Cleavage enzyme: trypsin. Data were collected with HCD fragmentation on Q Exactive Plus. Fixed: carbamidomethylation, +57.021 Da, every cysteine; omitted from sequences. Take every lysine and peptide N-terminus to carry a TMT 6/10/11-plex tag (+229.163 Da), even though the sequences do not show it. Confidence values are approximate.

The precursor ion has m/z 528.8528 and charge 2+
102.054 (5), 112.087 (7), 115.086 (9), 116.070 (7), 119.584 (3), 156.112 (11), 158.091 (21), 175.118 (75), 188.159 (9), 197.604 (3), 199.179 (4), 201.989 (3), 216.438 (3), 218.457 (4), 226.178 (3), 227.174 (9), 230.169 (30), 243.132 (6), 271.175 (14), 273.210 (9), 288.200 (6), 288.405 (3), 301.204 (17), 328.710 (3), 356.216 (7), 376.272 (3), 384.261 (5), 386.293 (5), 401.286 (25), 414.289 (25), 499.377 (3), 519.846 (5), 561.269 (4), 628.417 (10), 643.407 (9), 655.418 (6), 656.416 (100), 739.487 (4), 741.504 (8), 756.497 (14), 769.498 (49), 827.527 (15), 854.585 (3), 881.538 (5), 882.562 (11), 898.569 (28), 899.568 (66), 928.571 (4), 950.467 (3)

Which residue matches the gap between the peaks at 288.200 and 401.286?
Between the peaks lies a gap of 113.086, matching leucine or isoleucine (L/I), for which the residue mass is 113.084.

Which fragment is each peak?
- imm(E), 102.054
- imm(R-NH3), 112.087
- y_1-NH3, 158.091
- y_1, 175.118
- int(LL-CO), 199.179
- int(LL), 227.174
- whole tag, 230.169
- int(LE), 243.132
- y_2-NH3, 271.175
- a_1, 273.210
- y_2, 288.200
- b_1, 301.204
- int(LLE), 356.216
- y_3-NH3, 384.261
- a_2, 386.293
- y_3, 401.286
- b_2, 414.289
- a_3, 499.377
- parent-H2O(2+), 519.846
- a_4, 628.417
- y_5, 643.407
- b_4, 656.416
- a_5, 741.504
- y_6, 756.497
- b_5, 769.498

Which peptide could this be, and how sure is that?
ALLELLR, 0.90

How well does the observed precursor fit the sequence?
The mass error is +0.5 ppm, as the calculated m/z is 528.8526.